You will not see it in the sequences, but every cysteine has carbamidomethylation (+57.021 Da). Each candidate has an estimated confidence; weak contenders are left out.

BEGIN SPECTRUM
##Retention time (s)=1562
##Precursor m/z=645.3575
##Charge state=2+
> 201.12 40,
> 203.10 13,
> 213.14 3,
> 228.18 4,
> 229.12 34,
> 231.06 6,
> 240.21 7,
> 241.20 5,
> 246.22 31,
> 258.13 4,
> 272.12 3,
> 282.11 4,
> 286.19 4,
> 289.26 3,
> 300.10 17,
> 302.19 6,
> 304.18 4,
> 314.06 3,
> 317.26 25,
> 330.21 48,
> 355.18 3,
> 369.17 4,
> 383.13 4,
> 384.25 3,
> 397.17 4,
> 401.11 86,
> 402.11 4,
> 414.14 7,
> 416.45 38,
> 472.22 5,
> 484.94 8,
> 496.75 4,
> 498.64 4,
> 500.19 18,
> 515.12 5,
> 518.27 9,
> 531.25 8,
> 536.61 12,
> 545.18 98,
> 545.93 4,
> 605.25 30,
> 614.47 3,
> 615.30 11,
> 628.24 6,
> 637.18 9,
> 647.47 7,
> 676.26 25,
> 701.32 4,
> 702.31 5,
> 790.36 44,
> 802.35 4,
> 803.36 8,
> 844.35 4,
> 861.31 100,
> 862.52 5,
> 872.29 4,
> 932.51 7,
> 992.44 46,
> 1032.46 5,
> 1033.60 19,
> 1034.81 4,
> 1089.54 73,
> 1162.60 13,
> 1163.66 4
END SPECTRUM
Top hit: KEVGSSSDVIIR (0.85)
Matched intensity: 21%
Order taken from the database: K1-E2, V3-G4, I10-R12
What each peak is:
ion	m/z
b2-H2O	240.21
b2	258.13
y3-H2O	383.13
b4-NH3	397.17
y3	401.11
y3 iso1	402.11
b4	414.14
y4	500.19
y5	615.30
prec-NH3^2	637.18
y6	702.31
b8	790.36
b9-NH3	872.29
y10	1032.46

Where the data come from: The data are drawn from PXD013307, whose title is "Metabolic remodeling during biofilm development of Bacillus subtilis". Species of origin: Bacillus subtilis subsp. subtilis NCIB 3610 = ATCC 6051 = DSM 10. The digest was prepared with trypsin. Precursors were fragmented using HCD. Fragment masses are of low resolution, good to about 0.5 m/z.